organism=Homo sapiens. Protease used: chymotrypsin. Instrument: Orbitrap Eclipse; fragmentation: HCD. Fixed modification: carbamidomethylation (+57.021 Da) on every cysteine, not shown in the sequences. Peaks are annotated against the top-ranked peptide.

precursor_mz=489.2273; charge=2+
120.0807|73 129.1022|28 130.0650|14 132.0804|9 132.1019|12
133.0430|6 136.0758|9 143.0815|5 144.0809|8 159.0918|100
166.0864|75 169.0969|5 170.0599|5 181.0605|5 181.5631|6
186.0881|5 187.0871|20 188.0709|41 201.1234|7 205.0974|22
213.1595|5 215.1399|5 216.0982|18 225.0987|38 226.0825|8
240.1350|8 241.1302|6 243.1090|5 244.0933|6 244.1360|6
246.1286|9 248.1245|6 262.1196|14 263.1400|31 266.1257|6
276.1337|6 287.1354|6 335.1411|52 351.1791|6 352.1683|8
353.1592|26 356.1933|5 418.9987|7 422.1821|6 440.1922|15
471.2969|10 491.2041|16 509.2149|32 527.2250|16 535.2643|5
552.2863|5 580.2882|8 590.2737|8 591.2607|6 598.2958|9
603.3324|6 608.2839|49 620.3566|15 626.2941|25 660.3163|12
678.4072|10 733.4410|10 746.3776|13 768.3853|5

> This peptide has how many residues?
8 residues long.

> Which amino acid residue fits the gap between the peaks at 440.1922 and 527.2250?
Peak-to-peak difference 87.0328; matches serine (S), residue mass 87.0320.

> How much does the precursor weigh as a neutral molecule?
Neutral mass: 976.440 Da; formula: (m/z − 1.00728) × 2.

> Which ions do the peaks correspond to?
166.0864: y_1+ +F
352.1683: y_2+ +W
225.0987: b_2+ +SH
353.1592: b_3+ +Q
440.1922: b_4+ +S
527.2250: b_5+ +S
626.2941: b_6+ +V
422.1821: b_4-H2O+
509.2149: b_5-H2O+
608.2839: b_6-H2O+
598.2958: a_6+
216.0982: int(QS)
266.1257: int(HQ)
120.0807: immonium F
159.0918: immonium W

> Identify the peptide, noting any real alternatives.
SHQSSVWF
Confidence in the match: very strong, 99%

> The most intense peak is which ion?
Assignment for m/z 159.0918: immonium W, i.e. the immonium ion of tryptophan.

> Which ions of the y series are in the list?
y1 and y2.

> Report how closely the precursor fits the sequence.
The error is -0.2 ppm, given a calculated m/z of 489.2274.